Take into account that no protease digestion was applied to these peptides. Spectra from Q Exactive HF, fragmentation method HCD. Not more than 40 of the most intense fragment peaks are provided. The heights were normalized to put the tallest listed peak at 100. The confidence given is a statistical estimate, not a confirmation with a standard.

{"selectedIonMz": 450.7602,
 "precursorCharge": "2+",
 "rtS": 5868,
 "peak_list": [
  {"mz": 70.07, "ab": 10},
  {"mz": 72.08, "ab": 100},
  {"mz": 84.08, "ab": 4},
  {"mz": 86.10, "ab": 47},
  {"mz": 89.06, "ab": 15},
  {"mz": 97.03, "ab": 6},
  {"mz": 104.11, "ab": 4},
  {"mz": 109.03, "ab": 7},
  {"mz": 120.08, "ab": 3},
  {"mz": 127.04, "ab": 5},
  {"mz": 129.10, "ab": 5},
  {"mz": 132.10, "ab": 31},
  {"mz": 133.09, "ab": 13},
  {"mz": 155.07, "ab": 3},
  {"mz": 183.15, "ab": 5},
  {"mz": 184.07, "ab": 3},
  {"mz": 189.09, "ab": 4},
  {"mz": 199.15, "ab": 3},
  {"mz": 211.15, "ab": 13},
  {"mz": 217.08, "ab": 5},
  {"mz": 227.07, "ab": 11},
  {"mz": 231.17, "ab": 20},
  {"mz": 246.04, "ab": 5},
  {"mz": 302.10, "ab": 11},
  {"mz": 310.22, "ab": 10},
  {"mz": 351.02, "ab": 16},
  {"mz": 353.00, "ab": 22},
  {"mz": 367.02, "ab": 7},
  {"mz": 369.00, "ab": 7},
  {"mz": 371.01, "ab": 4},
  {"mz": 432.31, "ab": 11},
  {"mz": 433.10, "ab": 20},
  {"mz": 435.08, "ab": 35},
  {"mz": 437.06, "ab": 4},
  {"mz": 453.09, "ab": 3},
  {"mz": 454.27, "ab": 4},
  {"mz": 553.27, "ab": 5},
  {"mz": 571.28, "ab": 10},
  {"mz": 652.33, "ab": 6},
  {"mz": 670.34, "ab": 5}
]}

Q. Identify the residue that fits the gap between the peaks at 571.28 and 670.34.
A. The peaks are 99.06 apart, matching valine (V) with residue mass 99.07.

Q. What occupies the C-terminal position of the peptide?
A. L/I, leucine or isoleucine.

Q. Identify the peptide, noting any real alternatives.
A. SEGSPLVVL, probability 0.99

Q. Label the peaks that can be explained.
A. {"imm(P)": 70.07, "imm(V)": 72.08, "imm(L/I)": 86.10, "y1": 132.10, "internal PL-CO": 183.15, "a2": 189.09, "internal VV": 199.15, "internal PL": 211.15, "b2": 217.08, "y2": 231.17, "internal PLV": 310.22, "b6-H2O": 553.27, "b6": 571.28, "b7-H2O": 652.33, "b7": 670.34}

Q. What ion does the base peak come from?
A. m/z 72.08 is assigned as imm(V), that is, the immonium ion of valine.

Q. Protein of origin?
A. Hepatocyte growth factor receptor (MET, P08581), residues 1149 to 1157.